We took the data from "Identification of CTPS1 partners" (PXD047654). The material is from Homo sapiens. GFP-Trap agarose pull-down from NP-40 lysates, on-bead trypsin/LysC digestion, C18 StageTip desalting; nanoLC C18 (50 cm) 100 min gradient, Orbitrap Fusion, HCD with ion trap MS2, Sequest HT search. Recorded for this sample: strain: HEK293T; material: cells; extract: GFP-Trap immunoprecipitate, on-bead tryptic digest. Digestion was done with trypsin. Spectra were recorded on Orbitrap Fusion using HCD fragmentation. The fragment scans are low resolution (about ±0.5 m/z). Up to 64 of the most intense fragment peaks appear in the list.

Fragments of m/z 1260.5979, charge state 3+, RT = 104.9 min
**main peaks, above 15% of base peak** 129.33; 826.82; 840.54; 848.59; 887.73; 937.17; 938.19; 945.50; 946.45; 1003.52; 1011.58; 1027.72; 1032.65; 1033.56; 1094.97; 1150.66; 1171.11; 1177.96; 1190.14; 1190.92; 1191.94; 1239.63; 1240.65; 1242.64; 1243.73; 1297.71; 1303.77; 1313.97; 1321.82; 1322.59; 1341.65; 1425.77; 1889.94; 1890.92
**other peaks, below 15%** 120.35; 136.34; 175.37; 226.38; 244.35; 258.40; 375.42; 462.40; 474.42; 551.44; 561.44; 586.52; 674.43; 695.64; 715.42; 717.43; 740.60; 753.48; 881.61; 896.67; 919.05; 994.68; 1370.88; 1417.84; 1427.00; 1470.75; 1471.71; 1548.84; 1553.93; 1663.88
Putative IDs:
1. VSNFLLSHEYLNMDKVPGFYQFFYSSDFEQK, very high, 99%
PTMs: none
Theoretical neutral mass: 3778.7654 Da
Matched intensity: 46%
Bonds covered: 17 of 30
Organism: Homo sapiens
Neutral mass: 3778.772 Da
Assigned peaks: 551.44 y4, 753.48 y6, 840.54 y7, 1003.52 y8, 1150.66 y9, 1297.71 y10, 1425.77 y11, 1889.94 y15, 945.50 y15^2+, 826.82 y20^3+, 1553.93 y25^2+, 561.44 b5, 674.43 b6, 1027.72 b9, 1303.77 b11, 1417.84 b12, 1548.84 b13, 1663.88 b14, 896.67 b15^2+, 946.45 b16^2+, 994.68 b17^2+, 1177.96 b20^2+, 1470.75 b24^2+, 881.61 b8-NH3, 887.73 b15-H2O^2+, 120.35 Imm-F, 136.34 Imm-Y, 1890.92 y15 13C